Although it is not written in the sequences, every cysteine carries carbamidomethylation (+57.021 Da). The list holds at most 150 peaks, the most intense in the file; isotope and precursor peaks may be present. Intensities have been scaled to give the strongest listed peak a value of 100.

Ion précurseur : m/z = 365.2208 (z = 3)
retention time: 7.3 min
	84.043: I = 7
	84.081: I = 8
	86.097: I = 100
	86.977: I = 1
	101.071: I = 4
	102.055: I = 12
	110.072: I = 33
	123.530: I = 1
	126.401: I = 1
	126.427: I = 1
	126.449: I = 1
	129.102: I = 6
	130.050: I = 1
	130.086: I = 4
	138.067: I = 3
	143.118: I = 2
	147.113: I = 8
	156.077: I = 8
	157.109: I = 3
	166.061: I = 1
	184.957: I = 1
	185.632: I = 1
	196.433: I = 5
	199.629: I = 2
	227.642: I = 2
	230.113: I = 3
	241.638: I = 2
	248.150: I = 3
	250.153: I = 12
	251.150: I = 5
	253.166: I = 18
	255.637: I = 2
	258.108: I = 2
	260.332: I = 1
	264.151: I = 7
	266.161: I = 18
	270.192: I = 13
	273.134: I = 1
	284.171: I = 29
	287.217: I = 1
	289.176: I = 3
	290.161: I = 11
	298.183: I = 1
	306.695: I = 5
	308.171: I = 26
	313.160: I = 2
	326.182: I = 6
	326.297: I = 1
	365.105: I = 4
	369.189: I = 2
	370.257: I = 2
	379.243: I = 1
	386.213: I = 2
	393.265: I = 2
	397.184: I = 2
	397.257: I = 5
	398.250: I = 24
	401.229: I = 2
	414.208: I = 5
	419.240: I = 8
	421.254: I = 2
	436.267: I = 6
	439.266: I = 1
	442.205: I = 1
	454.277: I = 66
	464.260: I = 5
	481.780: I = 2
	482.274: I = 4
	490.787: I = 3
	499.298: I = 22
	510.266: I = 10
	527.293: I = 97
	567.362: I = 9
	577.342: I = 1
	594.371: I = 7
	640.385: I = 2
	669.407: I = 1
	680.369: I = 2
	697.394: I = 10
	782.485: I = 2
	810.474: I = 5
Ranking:
1. LRQELGLHK (firm, 99%)
PTMs: none
Chemical formula: C48H84N16O13
Calculated monoisotopic mass: 1092.6404 Da
Mass error: +0.2 ppm
Bond coverage: 8 of 8
Neutral mass: 1092.641 Da
Order taken from the database: none
Annotated peaks: 147.113 y1 +K; 284.171 y2 +H; 397.257 y3 +L; 454.277 y4 +G; 227.642 y4 2+; 567.362 y5 +L; 490.787 y8 2+ +RQE; 270.192 b2 +LR; 398.250 b3 +Q; 199.629 b3 2+; 527.293 b4 +E; 264.151 b4 2+; 640.385 b5 +L; 697.394 b6 +G; 810.474 b7 +L; 129.102 y1-H2O; 130.086 y1-NH3; 266.161 y2-H2O; 379.243 y3-H2O; 436.267 y4-H2O; 481.780 y8-H2O 2+; 482.274 y8-NH3 2+; 253.166 b2-NH3; 510.266 b4-NH3; 255.637 b4-NH3 2+; 680.369 b6-NH3; 370.257 a3; 499.298 a4; 669.407 a6; 782.485 a7; 230.113 int QE-CO; 251.150 int LH; 258.108 int QE; 308.171 int GLH; 414.208 int RQE; 421.254 int LGLH; 84.043 Imm-E-H2O; 84.081 Imm-K-NH3; 86.097 Imm-L/I; 101.071 Imm-Q; 102.055 Imm-E; 110.072 Imm-H

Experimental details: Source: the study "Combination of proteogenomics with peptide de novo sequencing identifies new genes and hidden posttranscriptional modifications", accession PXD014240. Sample: Sordaria macrospora. Conditions of this sample: strain: R19027 (wild type); genotype: wild type; genome: PRJNA391581; material: mycelium; time: 7 days; medium: BMM liquid medium; method: trypsin digestion, pH 8. Proteolysis was carried out with trypsin.